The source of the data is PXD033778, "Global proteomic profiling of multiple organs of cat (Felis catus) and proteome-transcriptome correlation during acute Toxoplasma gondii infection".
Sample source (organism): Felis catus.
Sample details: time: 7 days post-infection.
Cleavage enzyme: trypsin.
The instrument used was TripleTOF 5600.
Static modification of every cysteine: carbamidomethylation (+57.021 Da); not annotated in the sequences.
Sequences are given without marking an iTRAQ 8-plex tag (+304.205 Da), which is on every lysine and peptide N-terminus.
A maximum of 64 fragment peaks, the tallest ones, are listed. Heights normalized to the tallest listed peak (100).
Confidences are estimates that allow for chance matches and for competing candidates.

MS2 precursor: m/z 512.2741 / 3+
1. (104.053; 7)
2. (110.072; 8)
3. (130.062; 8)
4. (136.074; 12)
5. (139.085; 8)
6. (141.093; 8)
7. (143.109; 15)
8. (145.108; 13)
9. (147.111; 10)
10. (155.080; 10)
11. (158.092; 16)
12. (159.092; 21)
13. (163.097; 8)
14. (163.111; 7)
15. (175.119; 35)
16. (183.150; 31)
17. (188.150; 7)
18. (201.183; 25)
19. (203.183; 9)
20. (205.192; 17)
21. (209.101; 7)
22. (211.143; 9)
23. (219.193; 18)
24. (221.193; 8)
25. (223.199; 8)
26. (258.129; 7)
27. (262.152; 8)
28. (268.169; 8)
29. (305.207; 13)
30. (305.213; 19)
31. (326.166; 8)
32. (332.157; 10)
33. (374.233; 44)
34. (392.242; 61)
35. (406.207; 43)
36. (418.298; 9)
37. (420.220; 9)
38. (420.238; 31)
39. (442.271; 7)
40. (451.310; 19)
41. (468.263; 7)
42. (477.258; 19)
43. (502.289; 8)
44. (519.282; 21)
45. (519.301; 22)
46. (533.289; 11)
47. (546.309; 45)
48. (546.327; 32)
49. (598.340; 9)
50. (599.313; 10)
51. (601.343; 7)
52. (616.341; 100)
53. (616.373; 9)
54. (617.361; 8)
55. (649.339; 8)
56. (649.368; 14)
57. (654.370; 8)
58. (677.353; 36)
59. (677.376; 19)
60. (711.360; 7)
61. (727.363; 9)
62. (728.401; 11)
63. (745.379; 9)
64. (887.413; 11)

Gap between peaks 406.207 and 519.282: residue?
Spacing 113.075 -> leucine or isoleucine (L/I), residue mass 113.084.

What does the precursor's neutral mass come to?
Result 1533.800 Da; calc: (m/z − 1.00728) × 3.

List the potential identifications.
SPGMLEPLGSSR (confidence 0.99)

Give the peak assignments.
{"Imm-M": 104.053, "y1-NH3": 158.092, "y1": 175.119, "y2": 262.152, "intact tag": 305.213, "y3-NH3": 332.157, "b1": 392.242, "y4": 406.207, "y5": 519.282, "b3": 546.327, "y6-H2O": 598.340, "y6-NH3": 599.313, "y6": 616.341, "a4": 649.368, "b4": 677.353, "y7-H2O": 727.363, "y7": 745.379}